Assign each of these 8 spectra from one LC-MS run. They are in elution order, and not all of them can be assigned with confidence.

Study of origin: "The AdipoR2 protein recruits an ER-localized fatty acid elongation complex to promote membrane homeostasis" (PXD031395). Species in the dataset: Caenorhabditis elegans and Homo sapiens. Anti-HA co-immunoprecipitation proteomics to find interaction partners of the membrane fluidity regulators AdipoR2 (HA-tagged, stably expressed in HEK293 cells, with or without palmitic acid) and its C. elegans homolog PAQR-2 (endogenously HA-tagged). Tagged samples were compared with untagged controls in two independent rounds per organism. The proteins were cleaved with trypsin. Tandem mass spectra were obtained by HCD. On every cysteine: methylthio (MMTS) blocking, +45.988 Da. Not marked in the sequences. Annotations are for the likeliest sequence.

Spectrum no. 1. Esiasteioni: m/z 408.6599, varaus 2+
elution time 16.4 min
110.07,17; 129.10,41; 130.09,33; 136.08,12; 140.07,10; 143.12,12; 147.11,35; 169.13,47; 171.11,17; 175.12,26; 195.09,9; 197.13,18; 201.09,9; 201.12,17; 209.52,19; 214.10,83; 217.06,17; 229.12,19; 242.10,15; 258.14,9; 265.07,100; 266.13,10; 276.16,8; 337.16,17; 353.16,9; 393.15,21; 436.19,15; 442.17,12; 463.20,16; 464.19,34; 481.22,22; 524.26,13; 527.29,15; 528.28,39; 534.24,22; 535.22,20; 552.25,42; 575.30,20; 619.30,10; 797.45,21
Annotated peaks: 265.07 = y2 +PC, 353.16 = b3 +QSH, 481.22 = b5 +GA, 552.25 = b6 +A, 393.15 = b4-NH3, 463.20 = b5-H2O, 464.19 = b5-NH3, 534.24 = b6-H2O, 535.22 = b6-NH3, 524.26 = a6, 266.13 = internal-HGA, 337.16 = internal-HGAA, 110.07 = immonium H
Putative IDs:
* QSHGAAPC, tentative, 55%
* another sequence or form, tentative, 45%

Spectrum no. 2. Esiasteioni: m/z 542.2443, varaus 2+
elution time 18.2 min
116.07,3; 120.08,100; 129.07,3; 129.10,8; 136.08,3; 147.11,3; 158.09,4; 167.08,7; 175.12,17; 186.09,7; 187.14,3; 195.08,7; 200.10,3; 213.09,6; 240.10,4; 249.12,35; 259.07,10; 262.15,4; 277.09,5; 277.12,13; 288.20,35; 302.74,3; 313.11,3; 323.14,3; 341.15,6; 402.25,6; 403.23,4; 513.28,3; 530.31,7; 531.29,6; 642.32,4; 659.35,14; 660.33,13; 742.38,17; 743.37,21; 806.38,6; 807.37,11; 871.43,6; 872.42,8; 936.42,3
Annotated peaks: 175.12 = y1 +R, 288.20 = y2 +L, 403.23 = y3 +N(deam), 531.29 = y4 +Q, 660.33 = y5 +E, 807.37 = y6 +M(ox), 936.42 = y7 +E, 277.12 = b2 +FE, 158.09 = y1-NH3, 513.28 = y4-H2O, 642.32 = y5-H2O, 743.37 = y6-CH4SO, 249.12 = a2, 259.07 = internal-EM(ox)-H2O, 277.09 = internal-EM(ox), 120.08 = immonium F
Putative IDs:
* FEM(ox)EQN(deam)LR, fairly confident, 95%
Molecular formula: C45H70N12O17S | Error: +3.5 ppm | Share of listed intensity explained: 67%

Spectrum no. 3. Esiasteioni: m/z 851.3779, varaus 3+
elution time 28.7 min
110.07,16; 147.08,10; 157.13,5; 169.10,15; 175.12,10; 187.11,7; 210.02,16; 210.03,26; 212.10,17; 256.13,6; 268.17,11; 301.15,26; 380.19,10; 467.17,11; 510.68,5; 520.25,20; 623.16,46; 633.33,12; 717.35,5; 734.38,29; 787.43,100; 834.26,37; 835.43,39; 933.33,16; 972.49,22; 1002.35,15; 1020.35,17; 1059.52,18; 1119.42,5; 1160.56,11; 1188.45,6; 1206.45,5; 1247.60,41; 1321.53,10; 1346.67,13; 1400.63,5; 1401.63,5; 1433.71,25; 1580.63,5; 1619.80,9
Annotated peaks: 175.12 = y1 +R, 520.25 = y6, 633.33 = y7 +I, 734.38 = y8 +T, 835.43 = y9 +T, 972.49 = y10 +H, 1059.52 = y11 +S, 1160.56 = y12 +T, 1247.60 = y13 +S, 1346.67 = y14 +V, 1433.71 = y15 +S, 717.35 = y15 2+, 1619.80 = y17 +SV, 623.16 = b6, 834.26 = b8 +PN, 933.33 = b9 +V, 1020.35 = b10 +S, 1119.42 = b11 +V, 1206.45 = b12 +S, 1580.63 = b16, 1002.35 = b10-H2O, 1188.45 = b12-H2O, 169.10 = internal-AP, 187.11 = internal-VS, 212.10 = internal-PN, 301.15 = internal-NVS, 110.07 = immonium H
Putative IDs:
* M(ox)SGE(-h2o)CAPNVSVSVSTSHTTISGGGSR, tentative, 50%
* M(ox)S(-h2o)GECAPNVSVSVSTSHTTISGGGSR, doubtful, 35%
* another sequence or form, doubtful, 15%
Positional isomers that this scan does not fully resolve.

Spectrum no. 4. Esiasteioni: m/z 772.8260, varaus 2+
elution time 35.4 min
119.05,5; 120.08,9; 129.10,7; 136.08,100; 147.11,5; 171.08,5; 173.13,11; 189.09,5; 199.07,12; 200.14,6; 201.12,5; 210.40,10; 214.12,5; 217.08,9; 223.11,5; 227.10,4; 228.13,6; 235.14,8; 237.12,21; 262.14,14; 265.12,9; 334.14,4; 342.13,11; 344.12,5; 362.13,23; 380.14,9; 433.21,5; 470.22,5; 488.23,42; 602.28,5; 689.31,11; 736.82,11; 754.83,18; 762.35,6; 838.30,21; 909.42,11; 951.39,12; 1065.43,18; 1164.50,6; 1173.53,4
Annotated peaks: 147.11 = y1 +K, 262.14 = y2 +D, 488.23 = y4 +PE, 602.28 = y5 +N, 689.31 = y6 +S, 838.30 = y7 +C, 951.39 = y8 +L, 1065.43 = y9 +N, 1164.50 = y10 +V, 217.08 = b2 +ES, 380.14 = b3 +Y, 129.10 = y1-H2O, 470.22 = y4-H2O, 199.07 = b2-H2O, 362.13 = b3-H2O, 189.09 = a2, 200.14 = internal-NL-CO, 214.12 = internal-VN, 227.10 = internal-PE, 228.13 = internal-NL, 342.13 = internal-PED, 136.08 = immonium Y
Putative IDs:
* ESYVNLCSNPEDK with an M+1 precursor, confident, 99%
Molecular formula: C63H98N16O25S2 | Share of listed intensity explained: 69%

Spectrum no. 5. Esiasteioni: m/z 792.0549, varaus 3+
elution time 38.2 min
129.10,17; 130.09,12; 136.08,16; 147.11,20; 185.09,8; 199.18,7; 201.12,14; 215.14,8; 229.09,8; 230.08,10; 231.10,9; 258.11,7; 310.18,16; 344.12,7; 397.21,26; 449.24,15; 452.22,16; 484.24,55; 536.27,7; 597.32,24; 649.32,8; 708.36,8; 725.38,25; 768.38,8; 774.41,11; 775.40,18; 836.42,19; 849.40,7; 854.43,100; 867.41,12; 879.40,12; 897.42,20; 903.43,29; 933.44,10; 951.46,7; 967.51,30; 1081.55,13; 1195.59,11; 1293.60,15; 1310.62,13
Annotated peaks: 147.11 = y1 +K, 310.18 = y2 +Y, 397.21 = y3 +S, 484.24 = y4 +S, 597.32 = y5 +I, 725.38 = y6 +Q, 854.43 = y7 +E, 967.51 = y8 +I, 1081.55 = y9 +N, 1195.59 = y10 +N, 1310.62 = y11 +D, 951.46 = b7, 1293.60 = b10 +IDN, 129.10 = y1-H2O, 130.09 = y1-NH3, 708.36 = y6-NH3, 836.42 = y7-H2O, 933.44 = b7-H2O, 201.12 = internal-IS, 215.14 = internal-LT, 229.09 = internal-NN, 230.08 = internal-DN, 231.10 = internal-TE, 258.11 = internal-EQ, 344.12 = internal-DNN, 136.08 = immonium Y
Putative IDs:
* SK(hex)ELTTEIDNNIEQISSYK, fairly confident, 90%
Molecular formula: C100H164N24O42 | Error: -0.3 ppm | Share of listed intensity explained: 74%

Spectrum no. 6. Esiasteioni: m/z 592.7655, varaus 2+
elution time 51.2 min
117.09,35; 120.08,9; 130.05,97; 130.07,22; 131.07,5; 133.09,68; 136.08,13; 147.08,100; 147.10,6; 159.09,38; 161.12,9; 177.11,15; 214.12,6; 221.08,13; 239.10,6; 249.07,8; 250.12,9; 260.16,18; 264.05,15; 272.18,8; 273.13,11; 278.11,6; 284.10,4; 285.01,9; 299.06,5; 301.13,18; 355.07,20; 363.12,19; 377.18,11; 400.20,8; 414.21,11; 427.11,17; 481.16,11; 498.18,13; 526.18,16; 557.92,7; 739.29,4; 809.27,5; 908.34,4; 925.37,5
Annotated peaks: 147.08 = y1 +Q, 260.16 = y2 +I, 249.07 = b2 +VC, 363.12 = b3 +N, 526.18 = b4 +Y, 739.29 = b6 +VN, 925.37 = b7 +W, 130.05 = y1-NH3, 908.34 = b7-NH3, 221.08 = a2, 498.18 = a4, 214.12 = internal-VN, 250.12 = internal-NY-CO, 264.05 = internal-CN, 273.13 = internal-NW-CO, 278.11 = internal-NY, 301.13 = internal-NW, 377.18 = internal-NYV, 400.20 = internal-VNW, 414.21 = internal-NWI, 427.11 = internal-CNY, 136.08 = immonium Y, 159.09 = immonium W
Putative IDs:
* VCNYVNWIQ, confident, 99%
Molecular formula: C53H77N13O14S2 | Error: +0.9 ppm | Share of listed intensity explained: 65% | Termini: one end was not made by the enzyme

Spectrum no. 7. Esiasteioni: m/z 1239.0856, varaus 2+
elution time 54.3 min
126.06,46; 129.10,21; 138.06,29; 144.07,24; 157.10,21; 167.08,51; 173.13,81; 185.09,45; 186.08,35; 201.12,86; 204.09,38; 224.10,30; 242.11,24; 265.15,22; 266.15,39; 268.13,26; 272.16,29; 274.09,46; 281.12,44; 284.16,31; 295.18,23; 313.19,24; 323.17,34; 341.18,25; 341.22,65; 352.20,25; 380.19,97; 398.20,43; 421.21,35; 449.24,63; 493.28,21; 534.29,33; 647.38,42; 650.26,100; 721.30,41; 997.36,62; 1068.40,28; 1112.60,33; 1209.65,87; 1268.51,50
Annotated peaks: 265.15 = y2 +VF, 449.24 = y4 +PS, 1112.60 = y11, 1209.65 = y12 +P, 201.12 = b2 +TV, 272.16 = b3 +A, 1268.51 = b12, 173.13 = a2, 224.10 = internal-GPS-H2O, 242.11 = internal-GPS, 266.15 = internal-PSV-H2O, 284.16 = internal-PSV, 295.18 = internal-SKP-H2O, 313.19 = internal-SKP, 341.18 = internal-GPSV, 341.22 = internal-LLGG, 421.21 = internal-PPPE, 534.29 = internal-PPPEL, 647.38 = internal-PPPELL, 650.26 = internal-PSTCSK
Putative IDs:
* TVAPSTCSKPTCPPPELLGGPSVF, fairly confident, 90%
Molecular formula: C108H173N25O33S4 | Error: +2.3 ppm | Share of listed intensity explained: 54% | Termini: one end was not made by the enzyme

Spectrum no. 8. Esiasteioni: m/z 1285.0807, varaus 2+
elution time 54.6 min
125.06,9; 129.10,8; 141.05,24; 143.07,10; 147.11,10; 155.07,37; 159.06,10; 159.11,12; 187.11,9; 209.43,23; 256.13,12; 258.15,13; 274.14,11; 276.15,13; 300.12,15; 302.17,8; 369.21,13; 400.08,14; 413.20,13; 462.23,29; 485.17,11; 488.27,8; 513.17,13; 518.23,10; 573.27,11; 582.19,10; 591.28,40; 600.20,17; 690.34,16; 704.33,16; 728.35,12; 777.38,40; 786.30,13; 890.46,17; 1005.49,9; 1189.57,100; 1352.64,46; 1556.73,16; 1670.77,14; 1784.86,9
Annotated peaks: 147.11 = y1 +K, 276.15 = y2 +E, 462.23 = y3 +W, 591.28 = y4 +E, 690.34 = y5 +V, 777.38 = y6 +S, 890.46 = y7 +I, 1005.49 = y8 +D, 1189.57 = y10 +PS, 1352.64 = y11 +Y, 1556.73 = y13 +GF, 1670.77 = y14 +N, 187.11 = b2 +SV, 274.14 = b3 +S, 488.27 = b5 +LT, 129.10 = y1-H2O, 258.15 = y2-H2O, 573.27 = y4-H2O, 256.13 = b3-H2O, 369.21 = b4-H2O, 159.11 = a2, 300.12 = internal-PSD, 302.17 = internal-SLT, 413.20 = internal-PSDI
Putative IDs:
* SVSLTCM(ox)INGFYPSDISVEWEK with an M+2 precursor, confident, 98%
Molecular formula: C113H171N25O37S3 | Share of listed intensity explained: 67%